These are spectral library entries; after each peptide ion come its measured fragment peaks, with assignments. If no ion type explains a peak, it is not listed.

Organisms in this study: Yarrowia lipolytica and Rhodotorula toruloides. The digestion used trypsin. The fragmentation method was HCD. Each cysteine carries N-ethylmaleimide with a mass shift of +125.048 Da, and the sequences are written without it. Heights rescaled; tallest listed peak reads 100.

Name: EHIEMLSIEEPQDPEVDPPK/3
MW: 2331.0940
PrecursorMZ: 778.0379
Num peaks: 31
226.118 13 int(PQ)
241.081 5 int(EE-H2O)
243.134 6 int(IE)
244.165 8 y2
259.092 7 int(EE)
267.109 7 b2
341.145 23 int(PQD)
341.218 100 y3
380.193 7 b3
441.198 14 int(DPEV)
456.246 7 y4
468.235 5 b8-H2O^2+
509.236 9 b4
561.277 68 y10^2+
622.263 7 b5-H2O
640.277 18 b5
735.348 7 b6-H2O
753.360 34 b6
822.382 42 b7-H2O
840.393 33 b7
896.437 20 y8
935.470 33 b8-H2O
953.477 16 b8
1024.489 8 y9
1064.505 6 b9-H2O
1082.519 30 b9
1121.546 80 y10
1193.551 8 b10-H2O
1211.561 45 b10
1250.587 9 y11
1379.638 5 y12
Confidence: 0.99